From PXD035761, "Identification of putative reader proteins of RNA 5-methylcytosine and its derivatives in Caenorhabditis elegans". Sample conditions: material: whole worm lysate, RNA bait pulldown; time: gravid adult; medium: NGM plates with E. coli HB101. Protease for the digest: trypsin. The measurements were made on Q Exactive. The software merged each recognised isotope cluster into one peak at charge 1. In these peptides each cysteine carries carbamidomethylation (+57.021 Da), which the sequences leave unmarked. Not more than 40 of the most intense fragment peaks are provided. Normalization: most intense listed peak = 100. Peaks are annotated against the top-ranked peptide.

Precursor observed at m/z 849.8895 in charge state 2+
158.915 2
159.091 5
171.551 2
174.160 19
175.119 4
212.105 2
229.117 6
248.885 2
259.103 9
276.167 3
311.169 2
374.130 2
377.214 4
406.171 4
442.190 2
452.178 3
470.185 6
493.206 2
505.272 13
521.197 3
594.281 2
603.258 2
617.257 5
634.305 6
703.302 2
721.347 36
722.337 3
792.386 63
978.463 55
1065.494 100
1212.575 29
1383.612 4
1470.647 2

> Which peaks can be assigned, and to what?
y1 +R 175.119; y2 +T 276.167; y3 +T 377.214; y4 +Q 505.272; y6 +SE 721.347; y7 +A 792.386; y8 +W 978.463; y9 +S 1065.494; y10 +F 1212.575; y12 +GN 1383.612; y13 +S 1470.647; b2 +LD 229.117; b5-NH3 470.185; b6-NH3 617.257; b7-H2O 703.302; internal SGN 259.103; internal DSGN 374.130; internal SGNF 406.171; immonium W 159.091

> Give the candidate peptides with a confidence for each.
LDSGNFSWASEQTTR (prob. 99%)

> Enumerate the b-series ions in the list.
b2.

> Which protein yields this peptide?
Small ribosomal subunit protein eS8 (rps-8, P48156), residues 60 to 74.